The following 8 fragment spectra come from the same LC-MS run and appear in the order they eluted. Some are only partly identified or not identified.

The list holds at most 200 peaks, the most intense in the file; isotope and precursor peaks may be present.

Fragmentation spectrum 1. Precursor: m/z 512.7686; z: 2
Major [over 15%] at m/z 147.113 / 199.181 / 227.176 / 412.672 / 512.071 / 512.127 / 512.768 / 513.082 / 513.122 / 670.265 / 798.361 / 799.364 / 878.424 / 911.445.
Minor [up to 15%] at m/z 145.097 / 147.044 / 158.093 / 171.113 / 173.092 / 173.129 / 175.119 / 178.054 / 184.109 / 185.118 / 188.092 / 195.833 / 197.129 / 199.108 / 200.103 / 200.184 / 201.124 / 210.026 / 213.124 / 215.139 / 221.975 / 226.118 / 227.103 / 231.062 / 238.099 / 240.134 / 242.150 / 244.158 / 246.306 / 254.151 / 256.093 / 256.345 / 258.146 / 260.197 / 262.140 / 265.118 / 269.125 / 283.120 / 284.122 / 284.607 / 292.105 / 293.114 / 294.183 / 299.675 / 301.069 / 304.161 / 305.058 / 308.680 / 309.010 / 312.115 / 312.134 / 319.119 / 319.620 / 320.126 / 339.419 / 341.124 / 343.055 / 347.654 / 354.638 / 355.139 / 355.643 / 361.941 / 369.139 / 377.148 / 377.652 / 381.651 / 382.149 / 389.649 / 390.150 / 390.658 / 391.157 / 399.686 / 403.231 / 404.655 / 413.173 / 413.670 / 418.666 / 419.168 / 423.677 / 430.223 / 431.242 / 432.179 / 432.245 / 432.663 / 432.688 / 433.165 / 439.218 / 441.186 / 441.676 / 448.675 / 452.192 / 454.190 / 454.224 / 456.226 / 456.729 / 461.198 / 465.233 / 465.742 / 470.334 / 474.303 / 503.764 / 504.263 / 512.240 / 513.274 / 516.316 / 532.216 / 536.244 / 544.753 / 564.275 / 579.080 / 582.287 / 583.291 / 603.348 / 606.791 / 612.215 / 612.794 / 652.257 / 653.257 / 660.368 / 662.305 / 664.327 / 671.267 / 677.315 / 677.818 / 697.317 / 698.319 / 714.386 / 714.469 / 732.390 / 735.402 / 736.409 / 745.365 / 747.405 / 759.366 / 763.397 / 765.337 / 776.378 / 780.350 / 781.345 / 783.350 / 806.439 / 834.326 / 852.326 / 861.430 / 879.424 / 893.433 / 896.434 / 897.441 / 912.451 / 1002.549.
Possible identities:
#1 LLTDQAVDK and a sodium ion in place of a proton (+21.982 Da), position not fixed by the fragments, highly likely, 90%
Peaks accounted for: 147.113 -> y1, 262.140 -> y2, 697.317 -> y6, 798.361 -> y7, 399.686 -> y7++, 911.445 -> y8, 456.226 -> y8++, 227.176 -> b2, 465.233 -> b4, 664.327 -> b6, 763.397 -> b7, 878.424 -> b8, 780.350 -> y7-H2O, 893.433 -> y8-H2O, 199.181 -> a2, 735.402 -> a7, 503.764 -> p-H2O++, 512.768 -> p++, 171.113 -> AV internal, 197.129 -> LT-H2O internal, 200.103 -> QA internal, 215.139 -> LT internal, 200.184 -> a2 13C, 456.729 -> y8++ 13C, 504.263 -> p-H2O++ 13C, 513.274 -> p++ 13C, 698.319 -> y6 13C, 736.409 -> a7 13C, 799.364 -> y7 13C, 879.424 -> b8 13C, 912.451 -> y8 13C

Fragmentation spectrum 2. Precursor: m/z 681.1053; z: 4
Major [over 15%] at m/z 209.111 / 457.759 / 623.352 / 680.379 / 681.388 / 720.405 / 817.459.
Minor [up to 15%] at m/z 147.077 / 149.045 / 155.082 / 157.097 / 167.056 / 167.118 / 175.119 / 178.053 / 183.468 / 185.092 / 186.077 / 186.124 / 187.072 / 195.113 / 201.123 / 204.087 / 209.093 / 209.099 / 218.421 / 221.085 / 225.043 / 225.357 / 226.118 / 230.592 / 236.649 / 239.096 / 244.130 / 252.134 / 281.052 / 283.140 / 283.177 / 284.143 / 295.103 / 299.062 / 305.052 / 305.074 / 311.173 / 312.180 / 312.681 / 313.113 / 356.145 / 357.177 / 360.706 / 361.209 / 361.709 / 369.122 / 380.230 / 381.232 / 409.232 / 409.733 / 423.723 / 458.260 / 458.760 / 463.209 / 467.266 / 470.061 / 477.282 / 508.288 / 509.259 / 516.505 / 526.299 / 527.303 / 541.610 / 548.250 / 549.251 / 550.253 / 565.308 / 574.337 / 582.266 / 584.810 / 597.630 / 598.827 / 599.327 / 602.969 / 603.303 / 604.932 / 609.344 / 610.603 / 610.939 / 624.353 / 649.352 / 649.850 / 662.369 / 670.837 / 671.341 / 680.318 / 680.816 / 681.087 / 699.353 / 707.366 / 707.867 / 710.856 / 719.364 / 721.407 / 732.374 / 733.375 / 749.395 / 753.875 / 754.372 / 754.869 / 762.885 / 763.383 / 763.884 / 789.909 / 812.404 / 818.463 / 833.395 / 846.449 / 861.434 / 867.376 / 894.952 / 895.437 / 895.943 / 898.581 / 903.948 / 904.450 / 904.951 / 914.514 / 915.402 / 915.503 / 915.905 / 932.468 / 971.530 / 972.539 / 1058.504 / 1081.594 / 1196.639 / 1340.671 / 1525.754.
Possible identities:
#1 ISEISMEVAEPGHVLAGSPPAHLIE[Dehydrated]R, less likely, 35%
#2 something unlisted, more likely than not, 65%
Peaks accounted for: 175.119 -> y1, 720.405 -> y6, 360.706 -> y6++, 817.459 -> y7, 409.232 -> y7++, 914.514 -> y8, 457.759 -> y8++, 565.308 -> y11++, 1196.639 -> y23++, 201.123 -> b2, 662.369 -> y13-H2O++, 895.437 -> b18-H2O++, 361.209 -> y6++ 13C, 361.709 -> y6++ 13C2, 409.733 -> y7++ 13C, 458.260 -> y8++ 13C, 458.760 -> y8++ 13C2, 721.407 -> y6 13C, 818.463 -> y7 13C, 895.943 -> b18-H2O++ 13C

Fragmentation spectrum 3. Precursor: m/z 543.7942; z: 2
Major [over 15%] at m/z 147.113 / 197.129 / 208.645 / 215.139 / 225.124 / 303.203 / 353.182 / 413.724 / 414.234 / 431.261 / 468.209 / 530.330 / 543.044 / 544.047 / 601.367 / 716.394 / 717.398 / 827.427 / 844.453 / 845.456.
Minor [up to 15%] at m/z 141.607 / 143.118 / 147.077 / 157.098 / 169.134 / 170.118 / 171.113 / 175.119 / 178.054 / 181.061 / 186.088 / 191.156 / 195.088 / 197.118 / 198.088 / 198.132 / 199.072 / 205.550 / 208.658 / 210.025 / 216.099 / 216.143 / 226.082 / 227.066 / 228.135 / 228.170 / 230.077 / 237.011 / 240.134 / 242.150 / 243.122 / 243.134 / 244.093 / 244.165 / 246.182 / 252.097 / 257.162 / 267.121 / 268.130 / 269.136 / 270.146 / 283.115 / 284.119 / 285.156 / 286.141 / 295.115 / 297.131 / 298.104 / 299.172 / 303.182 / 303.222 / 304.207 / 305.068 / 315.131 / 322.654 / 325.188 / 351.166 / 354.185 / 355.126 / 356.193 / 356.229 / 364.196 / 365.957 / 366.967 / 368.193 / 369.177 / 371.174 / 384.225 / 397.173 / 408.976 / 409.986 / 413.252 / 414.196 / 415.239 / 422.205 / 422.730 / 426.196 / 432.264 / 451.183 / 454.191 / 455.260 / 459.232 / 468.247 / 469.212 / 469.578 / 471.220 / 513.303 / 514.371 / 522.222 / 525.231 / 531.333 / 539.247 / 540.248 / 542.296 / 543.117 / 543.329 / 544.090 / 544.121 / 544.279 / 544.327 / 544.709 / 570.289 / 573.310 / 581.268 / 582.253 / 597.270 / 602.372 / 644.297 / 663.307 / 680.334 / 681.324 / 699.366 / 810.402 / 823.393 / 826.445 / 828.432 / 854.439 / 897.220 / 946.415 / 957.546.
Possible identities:
#1 EIQN[Deamidated]AVQGVK, almost certain, 99%
Bond coverage: 9 of 9
Organism: Mus musculus
Peaks accounted for: 147.113 -> y1, 246.182 -> y2, 303.203 -> y3, 431.261 -> y4, 530.330 -> y5, 601.367 -> y6, 716.394 -> y7, 844.453 -> y8, 422.730 -> y8++, 957.546 -> y9, 243.134 -> b2, 228.170 -> y2-H2O, 413.252 -> y4-H2O, 414.234 -> y4-NH3, 513.303 -> y5-NH3, 699.366 -> y7-NH3, 827.427 -> y8-NH3, 225.124 -> b2-H2O, 353.182 -> b3-H2O, 468.209 -> b4-H2O, 539.247 -> b5-H2O, 823.393 -> b8-H2O, 215.139 -> a2, 143.118 -> AV-CO internal, 157.098 -> GV internal, 171.113 -> AV internal, 186.088 -> QG internal, 216.099 -> QN[Deamidated]-CO internal, 228.135 -> VQ internal, 242.150 -> IQ internal, 244.093 -> QN[Deamidated] internal, 285.156 -> VQG internal, 286.141 -> N[Deamidated]AV internal, 299.172 -> AVQ internal, 315.131 -> QN[Deamidated]A internal, 356.193 -> AVQG internal, 384.225 -> VQGV internal, 414.196 -> QN[Deamidated]AV internal, 216.143 -> a2 13C, 304.207 -> y3 13C, 354.185 -> b3-H2O 13C, 415.239 -> y4-NH3 13C, 432.264 -> y4 13C, 469.212 -> b4-H2O 13C, 531.333 -> y5 13C, 540.248 -> b5-H2O 13C, 602.372 -> y6 13C, 717.398 -> y7 13C, 828.432 -> y8-NH3 13C, 845.456 -> y8 13C

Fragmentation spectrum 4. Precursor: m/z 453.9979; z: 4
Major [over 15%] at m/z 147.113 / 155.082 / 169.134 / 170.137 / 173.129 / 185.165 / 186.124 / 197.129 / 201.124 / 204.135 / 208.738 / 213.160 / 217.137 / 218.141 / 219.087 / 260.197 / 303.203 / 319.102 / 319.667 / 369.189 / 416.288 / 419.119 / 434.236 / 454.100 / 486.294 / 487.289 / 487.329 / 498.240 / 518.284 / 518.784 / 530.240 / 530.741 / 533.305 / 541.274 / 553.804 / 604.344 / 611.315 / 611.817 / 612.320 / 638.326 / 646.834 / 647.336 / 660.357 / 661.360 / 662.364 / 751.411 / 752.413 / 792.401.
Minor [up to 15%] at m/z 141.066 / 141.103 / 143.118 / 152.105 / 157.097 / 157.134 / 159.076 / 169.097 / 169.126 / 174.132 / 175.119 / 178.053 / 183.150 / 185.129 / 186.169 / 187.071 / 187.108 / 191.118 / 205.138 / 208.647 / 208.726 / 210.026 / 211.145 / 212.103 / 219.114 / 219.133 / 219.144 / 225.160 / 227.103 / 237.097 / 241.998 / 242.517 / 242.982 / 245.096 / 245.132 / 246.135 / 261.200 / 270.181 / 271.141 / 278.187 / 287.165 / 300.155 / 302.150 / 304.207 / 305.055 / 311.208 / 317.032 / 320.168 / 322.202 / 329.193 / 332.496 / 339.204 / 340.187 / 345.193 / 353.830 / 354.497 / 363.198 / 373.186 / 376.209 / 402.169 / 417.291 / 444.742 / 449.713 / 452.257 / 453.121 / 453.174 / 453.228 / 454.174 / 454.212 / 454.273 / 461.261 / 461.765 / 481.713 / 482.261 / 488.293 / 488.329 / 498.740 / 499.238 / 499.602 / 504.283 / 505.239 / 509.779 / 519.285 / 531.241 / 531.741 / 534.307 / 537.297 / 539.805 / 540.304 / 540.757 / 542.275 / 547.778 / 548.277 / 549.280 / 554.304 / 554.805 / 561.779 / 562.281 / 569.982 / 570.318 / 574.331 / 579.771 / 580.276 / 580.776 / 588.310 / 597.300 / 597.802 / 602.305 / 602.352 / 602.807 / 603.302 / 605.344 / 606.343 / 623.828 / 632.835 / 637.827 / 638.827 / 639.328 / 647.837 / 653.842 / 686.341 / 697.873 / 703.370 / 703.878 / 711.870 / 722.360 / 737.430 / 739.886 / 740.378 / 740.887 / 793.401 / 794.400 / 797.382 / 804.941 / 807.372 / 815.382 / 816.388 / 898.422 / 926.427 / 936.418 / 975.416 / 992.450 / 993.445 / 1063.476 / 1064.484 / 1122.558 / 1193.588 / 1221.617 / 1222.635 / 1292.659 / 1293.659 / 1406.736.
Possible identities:
#1 [Carbamidomethyl]-VLMEGVRPSNADALVGK, more likely than not, 80%
#2 something unlisted, less likely, 20%
Peaks accounted for: 147.113 -> y1, 204.135 -> y2, 303.203 -> y3, 152.105 -> y3++, 416.288 -> y4, 208.647 -> y4++, 487.329 -> y5, 602.352 -> y6, 157.097 -> b1, 270.181 -> b2, 186.124 -> y2-H2O, 187.108 -> y2-NH3, 697.873 -> y14-H2O++, 205.138 -> y2 13C, 304.207 -> y3 13C, 417.291 -> y4 13C, 488.329 -> y5 13C

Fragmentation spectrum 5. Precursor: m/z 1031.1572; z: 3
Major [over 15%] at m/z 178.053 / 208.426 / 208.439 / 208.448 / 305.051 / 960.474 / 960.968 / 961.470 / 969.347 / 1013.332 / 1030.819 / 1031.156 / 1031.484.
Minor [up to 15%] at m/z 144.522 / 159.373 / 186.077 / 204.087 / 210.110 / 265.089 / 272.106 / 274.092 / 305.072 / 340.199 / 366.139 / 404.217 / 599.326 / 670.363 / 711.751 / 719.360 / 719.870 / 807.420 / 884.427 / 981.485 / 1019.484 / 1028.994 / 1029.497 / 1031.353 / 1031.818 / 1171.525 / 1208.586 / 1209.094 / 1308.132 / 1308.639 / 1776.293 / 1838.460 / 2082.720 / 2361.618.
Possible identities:
#1 TSTDAAESSALHPEAGGAGGLTQSSHAAQQPR with an M+1 precursor, highly likely, 90%
Bond coverage: 8 of 31
Organism: Mus musculus
Peaks accounted for: 599.326 -> y5, 670.363 -> y6, 807.420 -> y7, 404.217 -> y7++, 981.485 -> y9, 719.360 -> y14++, 960.474 -> y20++, 1028.994 -> y21++, 1308.132 -> y27++, 1171.525 -> b12, 1030.819 -> p+++, 960.968 -> y20++ 13C, 961.470 -> y20++ 13C2, 1029.497 -> y21++ 13C, 1031.156 -> p+++ 13C, 1031.484 -> p+++ 13C2, 1031.818 -> p+++ 13C3, 1308.639 -> y27++ 13C

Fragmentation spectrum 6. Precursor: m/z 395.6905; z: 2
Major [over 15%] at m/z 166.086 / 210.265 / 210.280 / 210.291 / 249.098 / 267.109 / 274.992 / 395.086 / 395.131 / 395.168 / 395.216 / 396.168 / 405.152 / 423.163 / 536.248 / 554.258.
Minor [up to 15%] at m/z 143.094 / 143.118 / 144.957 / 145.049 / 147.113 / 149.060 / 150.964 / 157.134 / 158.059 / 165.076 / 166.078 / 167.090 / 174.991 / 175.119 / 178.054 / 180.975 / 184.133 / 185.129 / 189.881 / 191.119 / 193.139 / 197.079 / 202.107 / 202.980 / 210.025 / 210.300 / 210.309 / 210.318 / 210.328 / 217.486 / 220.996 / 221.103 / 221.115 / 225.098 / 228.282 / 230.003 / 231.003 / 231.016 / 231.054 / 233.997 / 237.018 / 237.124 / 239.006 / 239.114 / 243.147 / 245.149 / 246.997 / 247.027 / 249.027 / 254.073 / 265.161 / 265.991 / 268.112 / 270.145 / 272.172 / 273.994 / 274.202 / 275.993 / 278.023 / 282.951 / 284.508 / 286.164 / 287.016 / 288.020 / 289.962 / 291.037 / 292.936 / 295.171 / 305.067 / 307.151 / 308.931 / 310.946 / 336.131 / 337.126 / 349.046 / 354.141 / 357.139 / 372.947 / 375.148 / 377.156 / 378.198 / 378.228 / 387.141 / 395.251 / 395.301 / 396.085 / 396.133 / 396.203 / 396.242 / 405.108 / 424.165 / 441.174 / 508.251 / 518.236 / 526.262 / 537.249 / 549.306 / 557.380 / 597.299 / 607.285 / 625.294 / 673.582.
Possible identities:
#1 EHSSLAF, highly likely, 95%
Bond coverage: 5 of 6
Cleavage: one end was not made by the enzyme
Peaks accounted for: 166.086 -> y1, 237.124 -> y2, 267.109 -> b2, 354.141 -> b3, 441.174 -> b4, 554.258 -> b5, 625.294 -> b6, 249.098 -> b2-H2O, 336.131 -> b3-H2O, 423.163 -> b4-H2O, 536.248 -> b5-H2O, 607.285 -> b6-H2O, 239.114 -> a2, 526.262 -> a5, 597.299 -> a6, 167.090 -> y1 13C, 268.112 -> b2 13C, 424.165 -> b4-H2O 13C, 537.249 -> b5-H2O 13C

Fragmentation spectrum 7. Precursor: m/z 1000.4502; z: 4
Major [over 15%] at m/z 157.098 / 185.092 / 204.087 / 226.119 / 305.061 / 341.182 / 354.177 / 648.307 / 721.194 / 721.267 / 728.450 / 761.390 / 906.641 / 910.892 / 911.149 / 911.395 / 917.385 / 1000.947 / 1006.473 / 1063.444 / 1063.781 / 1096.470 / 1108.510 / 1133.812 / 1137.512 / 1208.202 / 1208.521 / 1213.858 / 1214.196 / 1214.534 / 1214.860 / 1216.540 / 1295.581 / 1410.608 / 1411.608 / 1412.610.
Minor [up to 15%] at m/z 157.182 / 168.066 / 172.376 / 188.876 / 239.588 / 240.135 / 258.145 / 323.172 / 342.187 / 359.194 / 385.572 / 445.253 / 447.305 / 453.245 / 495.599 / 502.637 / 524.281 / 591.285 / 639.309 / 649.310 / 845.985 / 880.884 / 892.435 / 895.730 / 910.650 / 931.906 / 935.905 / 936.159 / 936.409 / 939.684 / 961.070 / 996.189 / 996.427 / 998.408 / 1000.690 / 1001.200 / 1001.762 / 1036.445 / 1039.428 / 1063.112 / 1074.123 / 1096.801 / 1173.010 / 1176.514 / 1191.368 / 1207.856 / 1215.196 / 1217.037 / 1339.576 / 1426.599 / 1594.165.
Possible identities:
#1 VGTTPQQVADSDDDHSEGGLVENHVDGTMNMLGGGSSAGR with an M+1 precursor, highly likely, 90%
Bond coverage: 16 of 39
Organism: Mus musculus
Peaks accounted for: 591.285 -> y7, 648.307 -> y8, 761.390 -> y9, 892.435 -> y10, 1006.473 -> y11, 1137.512 -> y12, 1295.581 -> y14, 1410.608 -> y15, 1108.510 -> y23++, 1216.540 -> y25++, 1039.428 -> y31+++, 1594.165 -> y32++, 1063.112 -> y32+++, 1213.858 -> y36+++, 935.905 -> y37++++, 157.098 -> b2, 258.145 -> b3, 359.194 -> b4, 1176.514 -> b23++, 240.135 -> b3-H2O, 341.182 -> b4-H2O, 996.427 -> b20-H2O++, 354.177 -> PQQ internal, 453.245 -> PQQV internal, 524.281 -> PQQVA internal, 639.309 -> PQQVAD internal, 342.187 -> b4-H2O 13C, 649.310 -> y8 13C, 936.159 -> y37++++ 13C, 936.409 -> y37++++ 13C2, 1063.444 -> y32+++ 13C, 1063.781 -> y32+++ 13C2, 1214.196 -> y36+++ 13C, 1214.534 -> y36+++ 13C2, 1214.860 -> y36+++ 13C3, 1217.037 -> y25++ 13C, 1411.608 -> y15 13C, 1412.610 -> y15 13C2

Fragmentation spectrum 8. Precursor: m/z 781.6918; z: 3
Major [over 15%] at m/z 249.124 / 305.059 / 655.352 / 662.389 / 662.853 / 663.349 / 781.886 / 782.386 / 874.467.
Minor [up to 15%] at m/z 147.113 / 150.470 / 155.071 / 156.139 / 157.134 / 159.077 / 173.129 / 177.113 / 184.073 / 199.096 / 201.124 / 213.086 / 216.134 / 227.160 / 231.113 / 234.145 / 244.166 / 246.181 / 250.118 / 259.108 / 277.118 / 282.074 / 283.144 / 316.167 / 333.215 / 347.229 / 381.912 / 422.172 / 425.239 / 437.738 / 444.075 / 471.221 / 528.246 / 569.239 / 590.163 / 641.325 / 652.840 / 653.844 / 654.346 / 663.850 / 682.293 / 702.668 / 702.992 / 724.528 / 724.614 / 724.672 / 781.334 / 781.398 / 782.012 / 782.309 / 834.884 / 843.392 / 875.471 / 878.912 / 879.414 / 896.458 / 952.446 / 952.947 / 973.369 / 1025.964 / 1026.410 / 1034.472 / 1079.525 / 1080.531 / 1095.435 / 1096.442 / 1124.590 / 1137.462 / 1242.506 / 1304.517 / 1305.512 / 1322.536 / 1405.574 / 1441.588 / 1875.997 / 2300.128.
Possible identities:
#1 EFYFAEAQEANFPDPAFISK with a sodium ion in place of a proton (+21.982 Da); the site is not settled, highly likely, 90%
Organism: Mus musculus
Peaks accounted for: 147.113 -> y1, 234.145 -> y2, 347.229 -> y3, 662.389 -> y6, 874.467 -> y8, 437.738 -> y8++, 843.392 -> y15++, 878.912 -> y16++, 952.446 -> y17++, 277.118 -> b2, 1322.536 -> b11, 216.134 -> y2-H2O, 834.884 -> y15-NH3++, 259.108 -> b2-H2O, 422.172 -> b3-H2O, 569.239 -> b4-H2O, 1304.517 -> b11-H2O, 249.124 -> a2, 316.167 -> PAF internal, 528.246 -> PDPAF internal, 875.471 -> y8 13C, 879.414 -> y16++ 13C, 952.947 -> y17++ 13C, 1305.512 -> b11-H2O 13C

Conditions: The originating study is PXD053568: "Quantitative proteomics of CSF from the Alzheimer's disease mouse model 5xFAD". Organism(s): Mus musculus. Experimental condition: material: cerebrospinal fluid. Proteolysis: trypsin. The mass spectrometer used was Q Exactive HF, with HCD as the fragmentation method.